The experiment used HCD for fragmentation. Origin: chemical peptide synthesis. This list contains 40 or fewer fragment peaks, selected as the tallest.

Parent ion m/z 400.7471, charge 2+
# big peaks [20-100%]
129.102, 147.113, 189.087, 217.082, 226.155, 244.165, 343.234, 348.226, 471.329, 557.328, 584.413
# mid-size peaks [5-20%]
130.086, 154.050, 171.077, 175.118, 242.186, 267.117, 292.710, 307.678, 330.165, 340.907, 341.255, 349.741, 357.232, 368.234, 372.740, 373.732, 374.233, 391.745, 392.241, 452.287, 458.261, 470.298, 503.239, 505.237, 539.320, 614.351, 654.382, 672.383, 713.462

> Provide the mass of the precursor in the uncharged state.
Taking the proton mass 1.00728 off the m/z and then multiplying by 2 gives 799.480 Da.

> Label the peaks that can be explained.
129.102 y1-H2O; 130.086 y1-NH3; 147.113 y1; 189.087 a2; 217.082 b2; 226.155 y2-H2O; 242.186 internal LK; 244.165 y2; 292.710 y5^2; 330.165 b3; 341.255 internal LKV; 343.234 y3; 348.226 y6-H2O^2; 357.232 y6^2; 391.745 precursor-H2O^2; 458.261 b4; 470.298 internal ELKV; 471.329 y4; 539.320 b5-H2O; 557.328 b5; 584.413 y5; 654.382 b6; 713.462 y6

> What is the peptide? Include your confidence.
SELKVPK
Chance of being right: 0.99

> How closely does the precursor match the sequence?
Calculated m/z 400.7475 implies an error of -0.9 ppm.

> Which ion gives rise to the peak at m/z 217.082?
Ion: b2. m/z: 217.082. Corresponds to the first 2 residues (SE), charge 1+.

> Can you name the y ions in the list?
y1, y2, y3, y4, y5 and y6.

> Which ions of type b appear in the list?
b2, b3, b4, b5 and b6.